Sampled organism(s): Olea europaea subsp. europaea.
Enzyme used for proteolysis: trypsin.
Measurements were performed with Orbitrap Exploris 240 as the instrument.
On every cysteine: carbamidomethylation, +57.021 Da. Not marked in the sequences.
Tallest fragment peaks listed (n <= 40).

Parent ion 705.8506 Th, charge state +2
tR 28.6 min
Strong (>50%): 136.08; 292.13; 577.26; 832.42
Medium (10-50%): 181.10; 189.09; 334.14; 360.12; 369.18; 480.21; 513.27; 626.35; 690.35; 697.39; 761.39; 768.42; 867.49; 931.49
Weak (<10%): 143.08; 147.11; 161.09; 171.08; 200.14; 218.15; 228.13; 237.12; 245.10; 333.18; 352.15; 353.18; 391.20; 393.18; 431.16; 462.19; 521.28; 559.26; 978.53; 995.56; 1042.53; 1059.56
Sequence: STYQVAALPM[Oxidation]DAK [85%] / STYQVAALP[Oxidation]MDAK [15%]
Same sequence; the site is what is uncertain.
Modified residues: oxidation on M10 | Precursor error: +0.4 ppm | Intensity explained: 92% | Backbone bonds with an ion: 11 of 12 | Precursor neutral mass: 1409.687 Da
Labelled peaks, taking the likeliest candidate: 147.11 y(1) +K, 218.15 y(2) +A, 333.18 y(3) +D, 577.26 y(5) +PM[Oxidation], 690.35 y(6) +L, 761.39 y(7) +A, 832.42 y(8) +A, 189.09 b(2) +ST, 352.15 b(3) +Y, 480.21 b(4) +Q, 931.49 b(9), 200.14 y(2)-H2O, 513.27 y(5)-CH4SO, 559.26 y(5)-H2O, 626.35 y(6)-CH4SO, 697.39 y(7)-CH4SO, 768.42 y(8)-CH4SO, 867.49 y(9)-CH4SO, 995.56 y(10)-CH4SO, 1042.53 y(10)-NH3, 521.28 y(10)-H2O 2+, 171.08 b(2)-H2O, 334.14 b(3)-H2O, 462.19 b(4)-H2O, 161.09 a(2), 143.08 int(AA), 228.13 int(QV), 245.10 int(PM[Oxidation]), 292.13 int(YQ), 360.12 int(PM[Oxidation]D), 391.20 int(YQV), 393.18 int(TYQ), 431.16 int(PM[Oxidation]DA), 136.08 imm(Y)